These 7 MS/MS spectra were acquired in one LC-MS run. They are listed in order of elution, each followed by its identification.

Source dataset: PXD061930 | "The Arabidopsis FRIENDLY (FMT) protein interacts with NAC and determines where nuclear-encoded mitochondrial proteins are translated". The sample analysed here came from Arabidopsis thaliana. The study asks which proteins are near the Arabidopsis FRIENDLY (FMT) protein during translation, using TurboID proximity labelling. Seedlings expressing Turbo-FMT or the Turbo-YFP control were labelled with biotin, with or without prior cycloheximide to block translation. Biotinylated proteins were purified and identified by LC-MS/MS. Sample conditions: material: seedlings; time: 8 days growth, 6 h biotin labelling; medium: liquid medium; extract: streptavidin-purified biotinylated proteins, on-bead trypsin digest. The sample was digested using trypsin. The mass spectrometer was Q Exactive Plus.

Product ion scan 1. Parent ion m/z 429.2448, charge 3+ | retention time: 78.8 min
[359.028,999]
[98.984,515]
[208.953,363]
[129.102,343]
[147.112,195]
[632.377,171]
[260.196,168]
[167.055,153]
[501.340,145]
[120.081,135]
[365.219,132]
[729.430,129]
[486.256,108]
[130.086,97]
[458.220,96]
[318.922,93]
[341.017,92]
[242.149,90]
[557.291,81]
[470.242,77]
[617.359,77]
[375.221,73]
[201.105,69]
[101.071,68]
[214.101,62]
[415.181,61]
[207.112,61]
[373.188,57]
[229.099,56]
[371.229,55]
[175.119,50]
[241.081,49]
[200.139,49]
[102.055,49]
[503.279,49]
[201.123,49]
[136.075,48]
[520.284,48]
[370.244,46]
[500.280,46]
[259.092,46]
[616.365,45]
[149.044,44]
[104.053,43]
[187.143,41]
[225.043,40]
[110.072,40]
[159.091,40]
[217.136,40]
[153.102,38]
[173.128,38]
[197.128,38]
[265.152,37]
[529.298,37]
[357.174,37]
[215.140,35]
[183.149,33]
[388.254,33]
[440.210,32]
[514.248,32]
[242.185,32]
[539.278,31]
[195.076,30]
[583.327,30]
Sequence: AKEEVPMLQIK
Est. probability: 99%
Matched intensity: 37%
Neutral mass: 1284.713 Da
Labelled peaks:
[359.028,999] (n/a)
[98.984,515] (n/a)
[208.953,363] (n/a)
[129.102,343] (y1-H2O)
[147.112,195] (y1)
[632.377,171] (y5)
[260.196,168] (y2)
[167.055,153] (n/a)
[501.340,145] (y4)
[120.081,135] (n/a)
[365.219,132] (y6++)
[729.430,129] (y6)
[486.256,108] (internal KEEV)
[130.086,97] (y1-NH3)
[458.220,96] (b4)
[318.922,93] (n/a)
[341.017,92] (n/a)
[242.149,90] (n/a)
[557.291,81] (b5)
[470.242,77] (internal PMLQ)
[617.359,77] (n/a)
[375.221,73] (n/a)
[201.105,69] (n/a)
[101.071,68] (immonium Q)
[214.101,62] (n/a)
[415.181,61] (n/a)
[207.112,61] (n/a)
[373.188,57] (internal MLQ)
[229.099,56] (n/a)
[371.229,55] (y3-NH3)
[175.119,50] (n/a)
[241.081,49] (n/a)
[200.139,49] (b2)
[102.055,49] (immonium E)
[503.279,49] (n/a)
[201.123,49] (n/a)
[136.075,48] (n/a)
[520.284,48] (n/a)
[370.244,46] (y3-H2O)
[500.280,46] (n/a)
[259.092,46] (n/a)
[616.365,45] (n/a)
[149.044,44] (n/a)
[104.053,43] (immonium M)
[187.143,41] (n/a)
[225.043,40] (n/a)
[110.072,40] (n/a)
[159.091,40] (n/a)
[217.136,40] (n/a)
[153.102,38] (n/a)
[173.128,38] (n/a)
[197.128,38] (n/a)
[265.152,37] (n/a)
[529.298,37] (a5)
[357.174,37] (n/a)
[215.140,35] (n/a)
[183.149,33] (n/a)
[388.254,33] (y3)
[440.210,32] (b4-H2O)
[514.248,32] (n/a)
[242.185,32] (y2-H2O)
[539.278,31] (b5-H2O)
[195.076,30] (n/a)
[583.327,30] (internal PMLQI)

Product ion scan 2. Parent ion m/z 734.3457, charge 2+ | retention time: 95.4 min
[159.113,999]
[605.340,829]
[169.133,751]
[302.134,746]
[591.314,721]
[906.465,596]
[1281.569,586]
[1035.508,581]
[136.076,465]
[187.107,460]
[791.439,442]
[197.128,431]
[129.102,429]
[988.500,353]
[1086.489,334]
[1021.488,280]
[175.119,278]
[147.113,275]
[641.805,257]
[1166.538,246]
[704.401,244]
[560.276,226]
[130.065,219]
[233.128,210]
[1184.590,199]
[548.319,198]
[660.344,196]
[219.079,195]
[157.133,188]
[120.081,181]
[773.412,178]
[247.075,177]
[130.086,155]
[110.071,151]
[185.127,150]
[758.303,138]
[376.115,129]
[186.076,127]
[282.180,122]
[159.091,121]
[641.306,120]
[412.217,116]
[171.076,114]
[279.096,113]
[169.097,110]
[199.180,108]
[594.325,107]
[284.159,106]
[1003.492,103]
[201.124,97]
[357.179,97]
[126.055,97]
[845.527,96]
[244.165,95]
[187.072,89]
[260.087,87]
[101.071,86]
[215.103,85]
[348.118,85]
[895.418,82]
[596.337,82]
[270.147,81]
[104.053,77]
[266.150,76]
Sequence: SVDMEDSVGPLYR
Est. probability: 99%
Matched intensity: 47%
Neutral mass: 1466.677 Da
Labelled peaks:
[159.113,999] (a2)
[605.340,829] (y5)
[169.133,751] (n/a)
[302.134,746] (b3)
[591.314,721] (n/a)
[906.465,596] (y8)
[1281.569,586] (y11)
[1035.508,581] (y9)
[136.076,465] (immonium Y)
[187.107,460] (b2)
[791.439,442] (y7)
[197.128,431] (n/a)
[129.102,429] (n/a)
[988.500,353] (n/a)
[1086.489,334] (n/a)
[1021.488,280] (n/a)
[175.119,278] (y1)
[147.113,275] (n/a)
[641.805,257] (n/a)
[1166.538,246] (y10)
[704.401,244] (y6)
[560.276,226] (n/a)
[130.065,219] (n/a)
[233.128,210] (n/a)
[1184.590,199] (n/a)
[548.319,198] (y4)
[660.344,196] (n/a)
[219.079,195] (internal DM-CO)
[157.133,188] (n/a)
[120.081,181] (n/a)
[773.412,178] (n/a)
[247.075,177] (internal DM)
[130.086,155] (n/a)
[110.071,151] (n/a)
[185.127,150] (n/a)
[758.303,138] (n/a)
[376.115,129] (internal DME)
[186.076,127] (n/a)
[282.180,122] (n/a)
[159.091,121] (n/a)
[641.306,120] (n/a)
[412.217,116] (n/a)
[171.076,114] (n/a)
[279.096,113] (n/a)
[169.097,110] (b2-H2O)
[199.180,108] (n/a)
[594.325,107] (n/a)
[284.159,106] (n/a)
[1003.492,103] (n/a)
[201.124,97] (n/a)
[357.179,97] (n/a)
[126.055,97] (n/a)
[845.527,96] (n/a)
[244.165,95] (n/a)
[187.072,89] (n/a)
[260.087,87] (n/a)
[101.071,86] (n/a)
[215.103,85] (internal VD)
[348.118,85] (n/a)
[895.418,82] (n/a)
[596.337,82] (n/a)
[270.147,81] (n/a)
[104.053,77] (immonium M)
[266.150,76] (n/a)

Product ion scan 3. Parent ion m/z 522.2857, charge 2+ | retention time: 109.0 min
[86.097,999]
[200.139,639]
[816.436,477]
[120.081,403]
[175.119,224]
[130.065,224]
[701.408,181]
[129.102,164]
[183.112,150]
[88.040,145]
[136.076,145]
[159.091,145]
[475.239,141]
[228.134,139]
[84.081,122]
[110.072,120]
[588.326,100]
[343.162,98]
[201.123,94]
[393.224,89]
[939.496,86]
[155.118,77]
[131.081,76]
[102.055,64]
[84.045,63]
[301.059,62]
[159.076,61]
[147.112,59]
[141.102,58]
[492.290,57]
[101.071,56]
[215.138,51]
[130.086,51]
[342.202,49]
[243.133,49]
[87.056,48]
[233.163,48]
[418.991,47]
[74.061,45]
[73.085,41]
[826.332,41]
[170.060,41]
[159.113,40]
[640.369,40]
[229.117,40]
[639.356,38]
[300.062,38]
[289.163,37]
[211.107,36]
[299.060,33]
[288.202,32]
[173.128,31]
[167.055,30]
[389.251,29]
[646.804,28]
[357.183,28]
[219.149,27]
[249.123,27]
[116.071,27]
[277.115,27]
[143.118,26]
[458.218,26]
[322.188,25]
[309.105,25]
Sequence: NIDLLWNR
Est. probability: 99%
Matched intensity: 54%
Neutral mass: 1042.557 Da
Labelled peaks:
[86.097,999] (immonium L/I)
[200.139,639] (a2)
[816.436,477] (y6)
[120.081,403] (n/a)
[175.119,224] (y1)
[130.065,224] (n/a)
[701.408,181] (y5)
[129.102,164] (n/a)
[183.112,150] (n/a)
[88.040,145] (immonium D)
[136.076,145] (n/a)
[159.091,145] (immonium W)
[475.239,141] (y3)
[228.134,139] (b2)
[84.081,122] (n/a)
[110.072,120] (n/a)
[588.326,100] (y4)
[343.162,98] (b3)
[201.123,94] (internal ID-CO)
[393.224,89] (n/a)
[939.496,86] (n/a)
[155.118,77] (n/a)
[131.081,76] (n/a)
[102.055,64] (n/a)
[84.045,63] (n/a)
[301.059,62] (n/a)
[159.076,61] (n/a)
[147.112,59] (n/a)
[141.102,58] (n/a)
[492.290,57] (n/a)
[101.071,56] (n/a)
[215.138,51] (n/a)
[130.086,51] (n/a)
[342.202,49] (internal IDL)
[243.133,49] (n/a)
[87.056,48] (a1)
[233.163,48] (n/a)
[418.991,47] (n/a)
[74.061,45] (n/a)
[73.085,41] (n/a)
[826.332,41] (n/a)
[170.060,41] (n/a)
[159.113,40] (n/a)
[640.369,40] (n/a)
[229.117,40] (internal ID)
[639.356,38] (n/a)
[300.062,38] (n/a)
[289.163,37] (y2)
[211.107,36] (b2-NH3)
[299.060,33] (n/a)
[288.202,32] (n/a)
[173.128,31] (n/a)
[167.055,30] (n/a)
[389.251,29] (n/a)
[646.804,28] (n/a)
[357.183,28] (n/a)
[219.149,27] (n/a)
[249.123,27] (n/a)
[116.071,27] (n/a)
[277.115,27] (n/a)
[143.118,26] (n/a)
[458.218,26] (y3-NH3)
[322.188,25] (n/a)
[309.105,25] (n/a)

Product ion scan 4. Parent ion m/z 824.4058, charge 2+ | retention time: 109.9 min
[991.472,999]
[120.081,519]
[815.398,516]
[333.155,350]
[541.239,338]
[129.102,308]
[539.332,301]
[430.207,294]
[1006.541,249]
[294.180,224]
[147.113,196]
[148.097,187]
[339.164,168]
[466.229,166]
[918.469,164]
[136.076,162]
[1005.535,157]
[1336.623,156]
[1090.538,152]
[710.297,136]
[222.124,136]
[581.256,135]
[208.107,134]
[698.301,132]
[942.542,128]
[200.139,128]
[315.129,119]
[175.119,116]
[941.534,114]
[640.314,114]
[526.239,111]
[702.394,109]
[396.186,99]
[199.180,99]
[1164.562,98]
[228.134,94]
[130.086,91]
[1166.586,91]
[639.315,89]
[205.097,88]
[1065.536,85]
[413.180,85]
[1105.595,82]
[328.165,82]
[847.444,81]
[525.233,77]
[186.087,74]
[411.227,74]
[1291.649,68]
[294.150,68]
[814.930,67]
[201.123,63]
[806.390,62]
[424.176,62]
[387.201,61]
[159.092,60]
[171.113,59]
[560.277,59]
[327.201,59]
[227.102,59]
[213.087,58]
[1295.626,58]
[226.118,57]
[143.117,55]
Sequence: QPFGQVPAIEDGDFK
Est. probability: 99%
Matched intensity: 58%
Neutral mass: 1646.797 Da
Labelled peaks:
[991.472,999] (y9)
[120.081,519] (immonium F)
[815.398,516] (parent-H2O++)
[333.155,350] (internal FGQ)
[541.239,338] (b5-NH3)
[129.102,308] (y1-H2O)
[539.332,301] (n/a)
[430.207,294] (b4)
[1006.541,249] (n/a)
[294.180,224] (y2)
[147.113,196] (y1)
[148.097,187] (n/a)
[339.164,168] (n/a)
[466.229,166] (y4)
[918.469,164] (n/a)
[136.076,162] (n/a)
[1005.535,157] (n/a)
[1336.623,156] (b13-H2O)
[1090.538,152] (y10)
[710.297,136] (y6)
[222.124,136] (n/a)
[581.256,135] (y5)
[208.107,134] (b2-H2O)
[698.301,132] (n/a)
[942.542,128] (n/a)
[200.139,128] (internal QV-CO)
[315.129,119] (n/a)
[175.119,116] (n/a)
[941.534,114] (n/a)
[640.314,114] (b6-NH3)
[526.239,111] (n/a)
[702.394,109] (n/a)
[396.186,99] (n/a)
[199.180,99] (n/a)
[1164.562,98] (b11-H2O)
[228.134,94] (internal QV)
[130.086,91] (y1-NH3)
[1166.586,91] (n/a)
[639.315,89] (n/a)
[205.097,88] (internal FG)
[1065.536,85] (n/a)
[413.180,85] (b4-NH3)
[1105.595,82] (n/a)
[328.165,82] (n/a)
[847.444,81] (n/a)
[525.233,77] (n/a)
[186.087,74] (internal GQ)
[411.227,74] (internal PAIE)
[1291.649,68] (n/a)
[294.150,68] (n/a)
[814.930,67] (n/a)
[201.123,63] (n/a)
[806.390,62] (n/a)
[424.176,62] (n/a)
[387.201,61] (n/a)
[159.092,60] (n/a)
[171.113,59] (n/a)
[560.277,59] (n/a)
[327.201,59] (n/a)
[227.102,59] (n/a)
[213.087,58] (n/a)
[1295.626,58] (n/a)
[226.118,57] (b2)
[143.117,55] (n/a)

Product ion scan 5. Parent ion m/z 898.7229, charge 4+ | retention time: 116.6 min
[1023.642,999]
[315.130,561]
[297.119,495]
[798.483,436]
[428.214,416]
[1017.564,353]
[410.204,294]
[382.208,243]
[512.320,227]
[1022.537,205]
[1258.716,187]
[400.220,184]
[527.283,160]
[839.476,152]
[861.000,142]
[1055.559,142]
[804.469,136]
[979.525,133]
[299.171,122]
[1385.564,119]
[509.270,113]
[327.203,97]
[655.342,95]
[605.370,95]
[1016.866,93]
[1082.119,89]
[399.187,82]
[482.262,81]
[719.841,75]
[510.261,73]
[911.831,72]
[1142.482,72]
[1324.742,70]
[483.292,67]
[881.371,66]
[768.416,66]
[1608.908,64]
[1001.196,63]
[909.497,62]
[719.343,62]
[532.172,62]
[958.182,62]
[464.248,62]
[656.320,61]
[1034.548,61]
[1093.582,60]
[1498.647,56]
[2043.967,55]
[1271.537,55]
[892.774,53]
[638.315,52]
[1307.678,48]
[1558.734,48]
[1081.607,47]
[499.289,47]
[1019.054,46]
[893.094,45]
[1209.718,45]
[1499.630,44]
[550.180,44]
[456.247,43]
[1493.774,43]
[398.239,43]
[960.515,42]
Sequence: EANLVEGM(ox)SEPSGLKPTDLPSVDSVPKPSIIVNR
Est. probability: 90%
Matched intensity: 76%
Neutral mass: 3590.862 Da
Labelled peaks:
[1023.642,999] (y9)
[315.130,561] (b3)
[297.119,495] (b3-H2O)
[798.483,436] (y7)
[428.214,416] (b4)
[1017.564,353] (y19++)
[410.204,294] (b4-H2O)
[382.208,243] (n/a)
[512.320,227] (y9++)
[1022.537,205] (y29+++)
[1258.716,187] (y24++)
[400.220,184] (a4)
[527.283,160] (b5)
[839.476,152] (y24+++)
[861.000,142] (y16++)
[1055.559,142] (y30+++)
[804.469,136] (y15++)
[979.525,133] (y28+++)
[299.171,122] (internal ANL)
[1385.564,119] (n/a)
[509.270,113] (b5-H2O)
[327.203,97] (internal NLV)
[655.342,95] (n/a)
[605.370,95] (y11++)
[1016.866,93] (n/a)
[1082.119,89] (n/a)
[399.187,82] (internal PSVD)
[482.262,81] (n/a)
[719.841,75] (n/a)
[510.261,73] (b5-NH3)
[911.831,72] (n/a)
[1142.482,72] (n/a)
[1324.742,70] (y12)
[483.292,67] (internal PSGLK)
[881.371,66] (n/a)
[768.416,66] (n/a)
[1608.908,64] (n/a)
[1001.196,63] (n/a)
[909.497,62] (y17-H2O++)
[719.343,62] (n/a)
[532.172,62] (n/a)
[958.182,62] (n/a)
[464.248,62] (n/a)
[656.320,61] (b6)
[1034.548,61] (n/a)
[1093.582,60] (n/a)
[1498.647,56] (n/a)
[2043.967,55] (n/a)
[1271.537,55] (n/a)
[892.774,53] (n/a)
[638.315,52] (b6-H2O)
[1307.678,48] (n/a)
[1558.734,48] (b15)
[1081.607,47] (y20++)
[499.289,47] (a5)
[1019.054,46] (n/a)
[893.094,45] (n/a)
[1209.718,45] (y11)
[1499.630,44] (n/a)
[550.180,44] (n/a)
[456.247,43] (internal NLVE)
[1493.774,43] (n/a)
[398.239,43] (internal ANLV)
[960.515,42] (y27+++)

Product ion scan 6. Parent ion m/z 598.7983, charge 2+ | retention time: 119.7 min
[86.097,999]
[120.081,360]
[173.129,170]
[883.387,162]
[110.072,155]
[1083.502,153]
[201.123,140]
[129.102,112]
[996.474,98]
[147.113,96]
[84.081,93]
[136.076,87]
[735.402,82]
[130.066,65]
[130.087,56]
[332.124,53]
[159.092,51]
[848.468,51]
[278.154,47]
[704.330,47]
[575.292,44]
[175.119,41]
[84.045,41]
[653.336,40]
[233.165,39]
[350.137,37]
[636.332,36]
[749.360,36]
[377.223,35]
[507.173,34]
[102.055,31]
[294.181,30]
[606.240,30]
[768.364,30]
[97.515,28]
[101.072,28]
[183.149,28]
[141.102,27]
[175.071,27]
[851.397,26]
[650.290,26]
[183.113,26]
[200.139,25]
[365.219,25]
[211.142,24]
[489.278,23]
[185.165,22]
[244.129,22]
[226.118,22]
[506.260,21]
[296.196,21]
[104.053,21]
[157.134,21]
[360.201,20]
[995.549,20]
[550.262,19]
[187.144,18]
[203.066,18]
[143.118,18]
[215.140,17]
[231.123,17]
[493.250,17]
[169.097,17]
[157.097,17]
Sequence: ISIDDFEVMK
Est. probability: 99%
Matched intensity: 66%
Neutral mass: 1195.582 Da
Labelled peaks:
[86.097,999] (immonium L/I)
[120.081,360] (immonium F)
[173.129,170] (a2)
[883.387,162] (y7)
[110.072,155] (n/a)
[1083.502,153] (y9)
[201.123,140] (b2)
[129.102,112] (y1-H2O)
[996.474,98] (y8)
[147.113,96] (y1)
[84.081,93] (immonium K-NH3)
[136.076,87] (n/a)
[735.402,82] (n/a)
[130.066,65] (n/a)
[130.087,56] (y1-NH3)
[332.124,53] (n/a)
[159.092,51] (n/a)
[848.468,51] (n/a)
[278.154,47] (y2)
[704.330,47] (n/a)
[575.292,44] (n/a)
[175.119,41] (n/a)
[84.045,41] (immonium E-H2O)
[653.336,40] (y5)
[233.165,39] (n/a)
[350.137,37] (n/a)
[636.332,36] (n/a)
[749.360,36] (n/a)
[377.223,35] (y3)
[507.173,34] (internal DDFE)
[102.055,31] (immonium E)
[294.181,30] (n/a)
[606.240,30] (n/a)
[768.364,30] (y6)
[97.515,28] (n/a)
[101.072,28] (n/a)
[183.149,28] (n/a)
[141.102,27] (n/a)
[175.071,27] (n/a)
[851.397,26] (n/a)
[650.290,26] (n/a)
[183.113,26] (b2-H2O)
[200.139,25] (n/a)
[365.219,25] (n/a)
[211.142,24] (n/a)
[489.278,23] (n/a)
[185.165,22] (n/a)
[244.129,22] (n/a)
[226.118,22] (n/a)
[506.260,21] (y4)
[296.196,21] (b3-H2O)
[104.053,21] (immonium M)
[157.134,21] (n/a)
[360.201,20] (y3-NH3)
[995.549,20] (n/a)
[550.262,19] (n/a)
[187.144,18] (n/a)
[203.066,18] (n/a)
[143.118,18] (n/a)
[215.140,17] (n/a)
[231.123,17] (n/a)
[493.250,17] (n/a)
[169.097,17] (n/a)
[157.097,17] (n/a)

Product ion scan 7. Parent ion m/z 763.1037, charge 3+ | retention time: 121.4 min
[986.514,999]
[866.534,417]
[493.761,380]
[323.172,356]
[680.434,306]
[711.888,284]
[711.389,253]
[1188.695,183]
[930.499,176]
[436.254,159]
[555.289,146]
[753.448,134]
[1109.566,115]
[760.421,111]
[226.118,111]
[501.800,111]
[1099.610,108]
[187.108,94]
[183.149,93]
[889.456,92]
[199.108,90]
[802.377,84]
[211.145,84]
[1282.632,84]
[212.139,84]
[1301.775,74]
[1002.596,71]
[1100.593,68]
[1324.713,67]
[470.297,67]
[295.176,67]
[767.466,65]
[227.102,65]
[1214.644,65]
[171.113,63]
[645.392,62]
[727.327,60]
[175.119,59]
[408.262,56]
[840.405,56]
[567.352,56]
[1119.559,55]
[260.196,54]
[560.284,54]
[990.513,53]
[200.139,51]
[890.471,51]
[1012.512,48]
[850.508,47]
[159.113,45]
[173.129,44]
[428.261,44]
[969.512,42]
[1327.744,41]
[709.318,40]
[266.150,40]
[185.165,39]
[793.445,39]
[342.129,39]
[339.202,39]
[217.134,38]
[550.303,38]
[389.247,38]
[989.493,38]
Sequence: VSPIKEVIPPQIPEDLNSAIK
Est. probability: 99%
Matched intensity: 69%
Neutral mass: 2286.289 Da
Labelled peaks:
[986.514,999] (y9)
[866.534,417] (b8)
[493.761,380] (y9++)
[323.172,356] (internal PPQ)
[680.434,306] (internal PIKEVI)
[711.888,284] (y13++ iso1)
[711.389,253] (y13++)
[1188.695,183] (b11)
[930.499,176] (n/a)
[436.254,159] (internal IPPQ)
[555.289,146] (n/a)
[753.448,134] (b7)
[1109.566,115] (n/a)
[760.421,111] (y7)
[226.118,111] (internal PQ)
[501.800,111] (n/a)
[1099.610,108] (y10)
[187.108,94] (b2)
[183.149,93] (internal PI-CO)
[889.456,92] (y8)
[199.108,90] (internal PE-CO)
[802.377,84] (n/a)
[211.145,84] (internal PI)
[1282.632,84] (n/a)
[212.139,84] (n/a)
[1301.775,74] (b12)
[1002.596,71] (n/a)
[1100.593,68] (n/a)
[1324.713,67] (y12)
[470.297,67] (internal IKEV)
[295.176,67] (n/a)
[767.466,65] (n/a)
[227.102,65] (internal PE)
[1214.644,65] (n/a)
[171.113,63] (n/a)
[645.392,62] (y6)
[727.327,60] (n/a)
[175.119,59] (n/a)
[408.262,56] (n/a)
[840.405,56] (n/a)
[567.352,56] (internal PIKEV)
[1119.559,55] (n/a)
[260.196,54] (y2)
[560.284,54] (n/a)
[990.513,53] (n/a)
[200.139,51] (n/a)
[890.471,51] (n/a)
[1012.512,48] (n/a)
[850.508,47] (n/a)
[159.113,45] (a2)
[173.129,44] (n/a)
[428.261,44] (n/a)
[969.512,42] (n/a)
[1327.744,41] (n/a)
[709.318,40] (n/a)
[266.150,40] (b3-H2O)
[185.165,39] (n/a)
[793.445,39] (n/a)
[342.129,39] (internal PED)
[339.202,39] (internal PQI)
[217.134,38] (n/a)
[550.303,38] (y10++)
[389.247,38] (n/a)
[989.493,38] (n/a)